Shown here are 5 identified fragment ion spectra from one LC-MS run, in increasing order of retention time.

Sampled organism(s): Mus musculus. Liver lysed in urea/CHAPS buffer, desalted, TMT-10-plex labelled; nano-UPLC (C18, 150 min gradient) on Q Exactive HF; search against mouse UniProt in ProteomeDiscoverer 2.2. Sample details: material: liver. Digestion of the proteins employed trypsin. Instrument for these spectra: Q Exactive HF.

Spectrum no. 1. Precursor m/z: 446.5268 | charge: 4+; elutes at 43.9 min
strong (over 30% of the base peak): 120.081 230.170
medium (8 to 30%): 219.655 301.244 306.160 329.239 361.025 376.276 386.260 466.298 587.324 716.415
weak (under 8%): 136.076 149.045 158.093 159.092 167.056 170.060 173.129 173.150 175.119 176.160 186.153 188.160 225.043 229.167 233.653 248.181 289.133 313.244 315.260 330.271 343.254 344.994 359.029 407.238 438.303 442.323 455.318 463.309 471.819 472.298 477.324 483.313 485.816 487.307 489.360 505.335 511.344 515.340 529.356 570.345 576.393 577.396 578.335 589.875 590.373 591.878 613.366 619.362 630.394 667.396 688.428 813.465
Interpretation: [TMT6plex]-VHFK[TMT6plex]PPK[TMT6plex]NE
Estimated probability: 0.99
Modifications: a TMT 6/10/11-plex tag on the N-terminus, a TMT 6/10/11-plex tag on K4 and a TMT 6/10/11-plex tag on K7
Precursor error: +1.1 ppm
Bonds covered: 6 of 8
Organism: Mus musculus
Annotated peaks:
F immonium: 120.081
cleaved tag: 230.170
b2++: 233.653
a1: 301.244
b1: 329.239
y5++: 407.238
a2: 438.303
b2: 466.298
b4++: 485.816
b3: 613.366
y3: 619.362
y4: 716.415
y5: 813.465

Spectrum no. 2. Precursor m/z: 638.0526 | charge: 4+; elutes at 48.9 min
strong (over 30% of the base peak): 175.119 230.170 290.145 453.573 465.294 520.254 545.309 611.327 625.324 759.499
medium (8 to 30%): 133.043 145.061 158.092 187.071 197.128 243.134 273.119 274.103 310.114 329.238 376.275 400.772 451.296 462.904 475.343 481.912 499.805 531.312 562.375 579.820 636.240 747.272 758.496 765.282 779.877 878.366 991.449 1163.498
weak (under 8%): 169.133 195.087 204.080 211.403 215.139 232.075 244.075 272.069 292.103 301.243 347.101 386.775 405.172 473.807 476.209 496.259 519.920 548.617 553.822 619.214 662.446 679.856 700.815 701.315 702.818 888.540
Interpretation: [TMT6plex]-VNK[TMT6plex]EC[Carbamidomethyl]C[Carbamidomethyl]HGDLLEC[Carbamidomethyl]ADDR
Estimated probability: 0.99
Modifications: a TMT 6/10/11-plex tag on the N-terminus, a TMT 6/10/11-plex tag on K3, carbamidomethylation on C5, carbamidomethylation on C6 and carbamidomethylation on C13
Precursor error: -2.4 ppm
Bonds covered: 15 of 16
Organism: Mus musculus
Annotated peaks:
C(cam) immonium: 133.043
y1-NH3: 158.092
y1: 175.119
internal AD: 187.071
internal HG: 195.087
internal C[Carbamidomethyl]A-CO: 204.080
internal LE-CO: 215.139
cleaved tag: 230.170
internal C[Carbamidomethyl]A: 232.075
internal LE: 243.134
y2-NH3: 273.119
y2: 290.145
a1: 301.243
y5-NH3++: 310.114
b1: 329.238
internal C[Carbamidomethyl]AD: 347.101
b3++: 400.772
y3: 405.172
b7+++: 462.904
b4++: 465.294
y4: 476.209
b8+++: 481.912
b9+++: 520.254
b5++: 545.309
y5-NH3: 619.214
b6++: 625.324
y5: 636.240
y6-H2O: 747.272
y6: 765.282
b9++: 779.877
y7: 878.366
y8: 991.449
y10: 1163.498

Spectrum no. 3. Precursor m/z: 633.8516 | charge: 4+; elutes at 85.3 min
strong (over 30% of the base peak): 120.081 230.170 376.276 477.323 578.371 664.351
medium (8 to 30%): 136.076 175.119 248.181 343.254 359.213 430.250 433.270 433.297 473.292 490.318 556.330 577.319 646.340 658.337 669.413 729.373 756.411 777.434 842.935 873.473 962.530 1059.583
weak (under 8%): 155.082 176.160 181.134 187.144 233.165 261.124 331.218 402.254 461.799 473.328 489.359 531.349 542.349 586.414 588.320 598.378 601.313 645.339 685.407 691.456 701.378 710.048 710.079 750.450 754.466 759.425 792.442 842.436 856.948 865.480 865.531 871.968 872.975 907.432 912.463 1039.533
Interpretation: [TMT6plex]-EAFSLFDK[TMT6plex]DGDGTITTK[TMT6plex]
Estimated probability: 0.99
Modifications: a TMT 6/10/11-plex tag on the N-terminus, a TMT 6/10/11-plex tag on K8 and a TMT 6/10/11-plex tag on K17
Precursor error: +1.8 ppm
Bonds covered: 12 of 16
Annotated peaks:
F immonium: 120.081
cleaved tag: 230.170
a1: 331.218
b1: 359.213
y1: 376.276
a2: 402.254
b2: 430.250
internal DK[TMT6plex]: 473.292
y2: 477.323
b3: 577.319
y3: 578.371
internal DK[TMT6plex]D: 588.320
internal DK[TMT6plex]DG: 645.339
b4-H2O: 646.340
b4: 664.351
y4: 691.456
b9++: 756.411
b5-H2O: 759.425
b5: 777.434
b11++: 842.436
b13-H2O++: 912.463
b7: 1039.533

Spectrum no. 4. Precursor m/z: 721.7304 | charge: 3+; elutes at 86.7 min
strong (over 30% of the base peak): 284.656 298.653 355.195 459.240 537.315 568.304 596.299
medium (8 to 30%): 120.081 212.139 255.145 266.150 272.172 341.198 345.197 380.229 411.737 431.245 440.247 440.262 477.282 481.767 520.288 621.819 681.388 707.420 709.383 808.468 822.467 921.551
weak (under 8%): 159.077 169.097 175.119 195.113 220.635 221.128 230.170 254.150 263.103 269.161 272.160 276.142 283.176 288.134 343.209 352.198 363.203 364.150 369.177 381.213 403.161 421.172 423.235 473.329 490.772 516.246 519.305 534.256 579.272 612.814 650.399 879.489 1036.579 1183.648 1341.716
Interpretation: [TMT6plex]-DNHLLGTFDLTGIPPAPR
Estimated probability: 0.99
Modifications: a TMT 6/10/11-plex tag on the N-terminus
Precursor error: +0.3 ppm
Bonds covered: 17 of 17
Organism: Mus musculus
Annotated peaks:
F immonium: 120.081
internal GT: 159.077
internal PA: 169.097
y1: 175.119
internal PP: 195.113
y4++: 220.635
cleaved tag: 230.170
internal LGT-H2O: 254.150
y2-NH3: 255.145
internal FD: 263.103
internal PPA: 266.150
y5++: 269.161
internal LGT: 272.160
y2: 272.172
b3++: 298.653
y3: 343.209
b1: 345.197
b4++: 355.195
internal PPAP: 363.203
internal TFD: 364.150
b5++: 411.737
internal GTFD: 421.172
y4-NH3: 423.235
a2: 431.245
b6++: 440.247
y4: 440.262
b2: 459.240
b7-H2O++: 481.767
b7++: 490.772
y5-NH3: 520.288
y5: 537.315
a3: 568.304
b3-NH3: 579.272
b3: 596.299
b9-H2O++: 612.814
b9++: 621.819
y6: 650.399
a4: 681.388
y7: 707.420
b4: 709.383
y8: 808.468
b5: 822.467
b6: 879.489
y9: 921.551
y10: 1036.579
y11: 1183.648
y13: 1341.716

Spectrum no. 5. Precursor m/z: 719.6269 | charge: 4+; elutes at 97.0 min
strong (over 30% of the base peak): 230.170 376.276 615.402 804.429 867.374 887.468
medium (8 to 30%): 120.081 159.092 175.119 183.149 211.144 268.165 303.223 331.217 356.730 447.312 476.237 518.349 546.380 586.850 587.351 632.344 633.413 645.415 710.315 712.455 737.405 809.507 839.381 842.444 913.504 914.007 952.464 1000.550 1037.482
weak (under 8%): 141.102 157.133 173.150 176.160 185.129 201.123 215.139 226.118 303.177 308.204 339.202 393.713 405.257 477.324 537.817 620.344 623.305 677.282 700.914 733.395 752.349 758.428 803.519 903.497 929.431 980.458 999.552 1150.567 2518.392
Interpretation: [TMT6plex]-MDFEDLGLVDWEHHLPPPAAK[TMT6plex]
Estimated probability: 0.99
Modifications: a TMT 6/10/11-plex tag on the N-terminus and a TMT 6/10/11-plex tag on K21
Precursor error: +0.2 ppm
Bonds covered: 13 of 20
Organism: Mus musculus
Annotated peaks:
F immonium: 120.081
W immonium: 159.092
cleaved tag: 230.170
y4++: 308.204
y5++: 356.730
y1: 376.276
y6++: 405.257
y2: 447.312
b2: 476.237
y3: 518.349
y4: 615.402
b3: 623.305
y5: 712.455
b4: 752.349
y6: 809.507
a5: 839.381
b5: 867.374
a6: 952.464
b6: 980.458
b7: 1037.482
b8: 1150.567